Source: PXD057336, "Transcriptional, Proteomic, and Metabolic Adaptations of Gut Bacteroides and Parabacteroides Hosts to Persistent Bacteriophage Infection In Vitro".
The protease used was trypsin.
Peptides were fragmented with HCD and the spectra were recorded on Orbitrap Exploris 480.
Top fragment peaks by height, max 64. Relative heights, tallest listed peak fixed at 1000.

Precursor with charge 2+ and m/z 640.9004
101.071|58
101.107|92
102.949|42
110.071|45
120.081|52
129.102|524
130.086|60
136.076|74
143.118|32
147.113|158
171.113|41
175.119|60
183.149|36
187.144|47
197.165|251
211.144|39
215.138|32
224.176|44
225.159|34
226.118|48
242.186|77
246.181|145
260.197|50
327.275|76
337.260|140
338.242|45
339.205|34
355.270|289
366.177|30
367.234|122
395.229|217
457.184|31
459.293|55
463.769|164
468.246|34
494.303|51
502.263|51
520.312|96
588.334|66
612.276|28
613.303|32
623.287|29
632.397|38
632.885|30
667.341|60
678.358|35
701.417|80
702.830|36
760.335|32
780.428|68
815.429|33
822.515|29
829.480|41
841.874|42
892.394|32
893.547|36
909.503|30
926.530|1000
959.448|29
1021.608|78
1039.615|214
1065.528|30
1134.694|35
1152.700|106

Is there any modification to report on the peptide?
No, there is none to report.

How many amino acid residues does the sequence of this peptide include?
Peptide length = 11 residues.

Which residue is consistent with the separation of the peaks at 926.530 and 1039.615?
A difference of 113.085 is observed; it matches leucine or isoleucine (L/I), residue mass 113.084.

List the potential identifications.
KLLPQIEAQLK
Chance of being right: 0.99

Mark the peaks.
ion	m/z
y1	147.113
y2	260.197
y4	459.293
y5	588.334
y6	701.417
y7	829.480
y8	926.530
y8(2+)	463.769
y9	1039.615
y9(2+)	520.312
y10	1152.700
b2	242.186
b3	355.270
b7	822.515
b8	893.547
b9	1021.608
b10	1134.694
y1-18	129.102
y1-17	130.086
y8-17	909.503
b2-18	224.176
b2-17	225.159
b3-18	337.260
b3-17	338.242
a1	101.107
a3	327.275
LP-28 internal	183.149
LP internal	211.144
PQ internal	226.118
LPQ internal	339.205
PQIE internal	468.246
PQIEAQ internal	667.341
imm. Q	101.071

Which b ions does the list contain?
b2, b3, b7, b8, b9 and b10.

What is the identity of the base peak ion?
What appears at m/z 926.530 is y8, namely the last 8 residues (PQIEAQLK), charge 1+.

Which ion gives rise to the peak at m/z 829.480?
Peak at m/z 829.480, assigned y7: the last 7 residues (QIEAQLK), charge 1+.

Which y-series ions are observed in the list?
y1, y2, y4, y5, y6, y7, y8, y9 and y10.